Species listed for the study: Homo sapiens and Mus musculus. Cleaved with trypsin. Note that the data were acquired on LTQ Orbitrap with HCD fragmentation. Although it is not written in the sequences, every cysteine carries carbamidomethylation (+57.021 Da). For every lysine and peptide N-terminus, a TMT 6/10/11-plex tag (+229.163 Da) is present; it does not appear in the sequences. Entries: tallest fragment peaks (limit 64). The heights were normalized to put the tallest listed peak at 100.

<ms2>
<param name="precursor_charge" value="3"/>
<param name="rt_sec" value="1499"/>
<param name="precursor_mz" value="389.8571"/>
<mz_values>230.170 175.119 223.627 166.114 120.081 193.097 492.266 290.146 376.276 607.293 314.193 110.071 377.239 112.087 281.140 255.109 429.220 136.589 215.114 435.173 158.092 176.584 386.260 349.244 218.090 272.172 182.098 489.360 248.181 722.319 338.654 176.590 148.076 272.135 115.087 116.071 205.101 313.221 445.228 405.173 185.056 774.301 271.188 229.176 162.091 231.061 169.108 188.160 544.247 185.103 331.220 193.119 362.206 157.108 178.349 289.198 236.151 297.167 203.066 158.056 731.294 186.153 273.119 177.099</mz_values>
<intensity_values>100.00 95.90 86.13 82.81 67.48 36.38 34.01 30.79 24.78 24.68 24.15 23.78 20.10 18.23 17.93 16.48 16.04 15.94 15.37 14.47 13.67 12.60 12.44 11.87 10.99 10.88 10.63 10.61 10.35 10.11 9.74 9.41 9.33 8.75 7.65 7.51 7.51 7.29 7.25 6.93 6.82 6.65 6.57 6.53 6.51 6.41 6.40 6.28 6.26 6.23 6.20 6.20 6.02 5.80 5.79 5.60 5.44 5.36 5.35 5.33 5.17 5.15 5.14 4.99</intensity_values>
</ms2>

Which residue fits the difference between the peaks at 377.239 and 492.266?
Measured gap 115.027 versus residue mass 115.027: a match to aspartate (D).

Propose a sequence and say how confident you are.
FDDDDRR [99%]

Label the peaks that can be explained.
ion	m/z
intact tag	230.170
y1	175.119
y3++	223.627
y2++	166.114
Imm-F	120.081
b2	492.266
b3	607.293
y2-NH3	314.193
b1	377.239
Imm-R-NH3	112.087
y4++	281.140
y3-NH3	429.220
y3-NH3++	215.114
y1-NH3	158.092
a1	349.244
b4	722.319
y5++	338.654
y4-H2O++	272.135
y6-NH3	774.301
int. DD	231.061
y4-NH3	544.247
y2	331.220
y1-H2O	157.108
int. DD-CO	203.066

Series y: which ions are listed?
y1, y2, y3, y4 and y5.

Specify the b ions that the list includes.
b1, b2, b3 and b4.

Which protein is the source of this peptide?
Lupus La protein homolog (Ssb, P32067, Mus musculus), residues 379 to 385.

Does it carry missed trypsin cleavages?
1 in total, after R6.